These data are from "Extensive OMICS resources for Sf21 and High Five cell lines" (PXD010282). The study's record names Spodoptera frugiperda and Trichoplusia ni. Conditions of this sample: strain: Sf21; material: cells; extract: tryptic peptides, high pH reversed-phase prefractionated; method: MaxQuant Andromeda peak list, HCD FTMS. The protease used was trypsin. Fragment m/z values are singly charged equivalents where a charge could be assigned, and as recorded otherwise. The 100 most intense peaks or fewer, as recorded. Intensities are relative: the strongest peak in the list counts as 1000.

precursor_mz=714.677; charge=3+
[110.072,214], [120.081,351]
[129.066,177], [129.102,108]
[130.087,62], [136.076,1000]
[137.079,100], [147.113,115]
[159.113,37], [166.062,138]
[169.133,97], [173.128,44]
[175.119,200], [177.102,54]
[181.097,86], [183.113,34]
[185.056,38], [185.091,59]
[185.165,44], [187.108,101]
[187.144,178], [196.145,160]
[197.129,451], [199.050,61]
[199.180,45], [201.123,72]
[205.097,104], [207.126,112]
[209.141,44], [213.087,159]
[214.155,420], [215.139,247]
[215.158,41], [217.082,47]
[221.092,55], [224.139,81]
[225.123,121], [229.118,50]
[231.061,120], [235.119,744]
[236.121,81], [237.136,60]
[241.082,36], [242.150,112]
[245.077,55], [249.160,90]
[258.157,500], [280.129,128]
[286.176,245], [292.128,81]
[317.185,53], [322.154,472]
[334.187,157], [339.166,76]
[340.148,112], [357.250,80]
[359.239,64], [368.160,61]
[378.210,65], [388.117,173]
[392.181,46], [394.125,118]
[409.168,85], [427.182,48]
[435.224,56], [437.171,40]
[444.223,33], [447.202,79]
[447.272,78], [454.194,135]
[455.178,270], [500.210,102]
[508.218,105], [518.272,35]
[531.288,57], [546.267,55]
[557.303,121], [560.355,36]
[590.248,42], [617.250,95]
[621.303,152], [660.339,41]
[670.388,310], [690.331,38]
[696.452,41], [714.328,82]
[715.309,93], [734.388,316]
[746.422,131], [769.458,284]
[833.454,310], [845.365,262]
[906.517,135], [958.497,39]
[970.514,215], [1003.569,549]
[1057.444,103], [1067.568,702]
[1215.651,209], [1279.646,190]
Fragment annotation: 110.07 -> imm(H), 136.08 -> imm(Y), 137.08 -> imm(Y) 13C, 175.12 -> y1, 214.16 -> a2, 215.16 -> a2 13C, 224.14 -> b2-H2O, 225.12 -> b2-NH3, 242.15 -> b2, 258.16 -> y2-CH4SO, 322.15 -> y2, 334.19 -> int. PHV, 339.17 -> b3-H2O, 340.15 -> b3-NH3, 392.18 -> int. DYL, 394.13 -> int. DDY, 444.22 -> y4-CH4SO, 447.20 -> int. PDPH, 447.27 -> int. PHVL, 454.19 -> b4-H2O, 455.18 -> b4-NH3, 508.22 -> y4, 546.27 -> int. PDPHV, 557.30 -> y5-CH4SO, 560.36 -> int. PHVLL, 621.30 -> y5, 670.39 -> y6-CH4SO, 734.39 -> y6, 769.46 -> y7-CH4SO, 833.45 -> y7, 845.37 -> b7-H2O, 906.52 -> y8-CH4SO, 970.51 -> y8, 1003.57 -> y9-CH4SO, 1057.44 -> b9-H2O, 1067.57 -> y9, 1215.65 -> y11-CH4SO, 1279.65 -> y11
Peptide call: QIDDYLDPDPHVLLADM[Oxidation]R
Confidence in the match: 99%
Alternative assignments: none
Calculated monoisotopic mass: 2141.0099 Da | Intensity explained: 56% | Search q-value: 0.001 | Neutral mass: 2141.009 Da